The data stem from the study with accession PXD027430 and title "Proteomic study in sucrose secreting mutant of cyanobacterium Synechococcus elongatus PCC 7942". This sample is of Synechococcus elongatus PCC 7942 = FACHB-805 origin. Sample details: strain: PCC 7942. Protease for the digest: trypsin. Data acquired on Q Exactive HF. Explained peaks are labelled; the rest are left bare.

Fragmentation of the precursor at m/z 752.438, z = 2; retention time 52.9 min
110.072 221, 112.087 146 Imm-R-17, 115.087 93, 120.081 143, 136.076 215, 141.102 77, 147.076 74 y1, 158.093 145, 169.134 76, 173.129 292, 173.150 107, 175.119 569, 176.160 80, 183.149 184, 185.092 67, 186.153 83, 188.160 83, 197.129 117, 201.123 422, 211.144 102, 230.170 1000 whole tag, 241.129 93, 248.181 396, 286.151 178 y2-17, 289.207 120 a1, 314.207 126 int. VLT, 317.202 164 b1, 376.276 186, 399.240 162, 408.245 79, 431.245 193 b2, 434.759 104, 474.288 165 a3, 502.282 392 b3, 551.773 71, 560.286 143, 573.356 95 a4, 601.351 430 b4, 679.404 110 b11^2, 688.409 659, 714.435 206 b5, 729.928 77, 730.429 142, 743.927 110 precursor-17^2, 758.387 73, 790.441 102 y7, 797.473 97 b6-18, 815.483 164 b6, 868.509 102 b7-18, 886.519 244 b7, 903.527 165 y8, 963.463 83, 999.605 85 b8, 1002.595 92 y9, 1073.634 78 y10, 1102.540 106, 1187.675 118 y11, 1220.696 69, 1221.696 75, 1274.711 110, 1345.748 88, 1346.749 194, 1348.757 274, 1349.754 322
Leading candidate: (+229.16)-SNAVLTALTTRQ (confident)
Mods: a TMT 6/10/11-plex tag on the N-terminus
Formula: C61[13C]4H115N18[15N]O21
Calculated monoisotopic mass: 1502.8619 Da
Intensity explained: 42%
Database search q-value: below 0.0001
Protein: ATP-binding region, ATPase-like (SEM0037, Q79N42)
Position in protein: 627-638
Observed mass: 1502.861 Da